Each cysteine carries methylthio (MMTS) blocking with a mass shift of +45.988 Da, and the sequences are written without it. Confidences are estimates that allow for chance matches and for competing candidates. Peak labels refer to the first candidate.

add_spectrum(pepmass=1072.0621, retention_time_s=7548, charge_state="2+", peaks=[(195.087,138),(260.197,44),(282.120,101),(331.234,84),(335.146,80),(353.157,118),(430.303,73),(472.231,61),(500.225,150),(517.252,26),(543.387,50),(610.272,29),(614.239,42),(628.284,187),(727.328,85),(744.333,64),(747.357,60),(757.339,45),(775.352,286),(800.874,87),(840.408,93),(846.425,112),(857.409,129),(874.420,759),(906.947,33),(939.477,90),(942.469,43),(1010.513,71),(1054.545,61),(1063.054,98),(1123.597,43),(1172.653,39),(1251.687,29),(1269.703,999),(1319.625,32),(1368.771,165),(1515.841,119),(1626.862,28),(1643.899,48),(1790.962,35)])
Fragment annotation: b2 (195.087) | y2 (260.197) | b3 (282.120) | y3 (331.234) | b4-18 (335.146) | b4 (353.157) | y4 (430.303) | a5 (472.231) | b5 (500.225) | y5 (543.387) | b6-18 (610.272) | PGTNDE internal (614.239) | b6 (628.284) | b14^2 (744.333) | a7 (747.357) | b7-18 (757.339) | b7 (775.352) | b15^2 (800.874) | a8 (846.425) | b16^2 (857.409) | b8 (874.420) | b17^2 (906.947) | b18^2 (942.469) | precursor-18^2 (1063.054) | y11 (1172.653) | y12-18 (1251.687) | y12 (1269.703) | y13 (1368.771) | y14 (1515.841) | y15-17 (1626.862) | y15 (1643.899) | y16 (1790.962)
Candidate sequences: {"GHSAFQFVPGTNDEIIVALK": "99%"}
Mods: none | Chemical formula: C98H151N25O29 | Precursor mass error: -0.6 ppm | Protein: Apyrase-2 (apy-2, G4WZX8) | Location: 294-313 | Taxon: Heligmosomoides polygyrus

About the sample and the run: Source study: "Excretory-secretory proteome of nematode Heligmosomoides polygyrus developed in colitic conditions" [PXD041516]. In terms of species, the sample is from Heligmosomoides polygyrus bakeri. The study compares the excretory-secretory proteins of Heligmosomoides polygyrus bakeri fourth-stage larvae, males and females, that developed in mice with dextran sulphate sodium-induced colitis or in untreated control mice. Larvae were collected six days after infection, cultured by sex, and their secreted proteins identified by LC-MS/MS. Experimental condition: material: excretory-secretory products; time: L4 stage (6 days post infection). Digestion protease: trypsin. Note that the instrument was LTQ Orbitrap Elite.